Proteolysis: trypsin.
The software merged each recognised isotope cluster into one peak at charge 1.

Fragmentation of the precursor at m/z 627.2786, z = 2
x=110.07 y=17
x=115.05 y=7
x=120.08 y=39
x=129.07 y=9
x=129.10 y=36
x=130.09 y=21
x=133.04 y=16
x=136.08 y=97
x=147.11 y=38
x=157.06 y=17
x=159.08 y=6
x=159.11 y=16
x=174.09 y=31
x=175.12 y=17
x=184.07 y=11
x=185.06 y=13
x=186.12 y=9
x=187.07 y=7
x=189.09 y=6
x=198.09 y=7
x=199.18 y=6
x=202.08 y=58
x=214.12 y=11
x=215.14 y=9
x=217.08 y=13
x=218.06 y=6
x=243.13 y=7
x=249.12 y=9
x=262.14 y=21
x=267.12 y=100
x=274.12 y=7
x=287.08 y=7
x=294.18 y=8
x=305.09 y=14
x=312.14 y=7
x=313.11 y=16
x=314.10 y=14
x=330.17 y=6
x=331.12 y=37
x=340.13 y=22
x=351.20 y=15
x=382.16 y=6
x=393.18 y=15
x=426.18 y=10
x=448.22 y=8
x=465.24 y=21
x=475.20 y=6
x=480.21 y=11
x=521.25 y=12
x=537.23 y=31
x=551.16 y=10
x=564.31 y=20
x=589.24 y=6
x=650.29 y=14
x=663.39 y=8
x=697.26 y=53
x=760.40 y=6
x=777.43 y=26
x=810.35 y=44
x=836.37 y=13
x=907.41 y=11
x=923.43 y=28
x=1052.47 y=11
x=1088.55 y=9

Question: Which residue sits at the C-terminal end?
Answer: That is lysine (K).

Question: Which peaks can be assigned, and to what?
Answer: {"y1": 147.11, "y2": 262.14, "y3": 393.18, "y4": 480.21, "y5": 537.23, "y6": 697.26, "y7": 810.35, "y8": 923.43, "y9": 1052.47, "b2": 202.08, "b3": 331.12, "y1-H2O": 129.10, "y1-NH3": 130.09, "y6-H2O^2": 340.13, "b2-H2O": 184.07, "b2-NH3": 185.06, "b3-H2O": 313.11, "b3-NH3": 314.10, "a2": 174.09, "int C[Carbamidomethyl]GS-H2O": 287.08, "int C[Carbamidomethyl]GS": 305.09, "int SEL": 330.17, "Imm-C(cam)": 133.04}

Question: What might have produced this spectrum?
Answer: NSELLC[Carbamidomethyl]GSMDK
Estimated confidence: 0.99
Could also be: none

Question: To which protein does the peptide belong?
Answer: DNA-directed RNA polymerase subunit (LOC118275698, A0A9R0DDX0, Spodoptera frugiperda), residues 643 to 653 (shared; other genes: 3).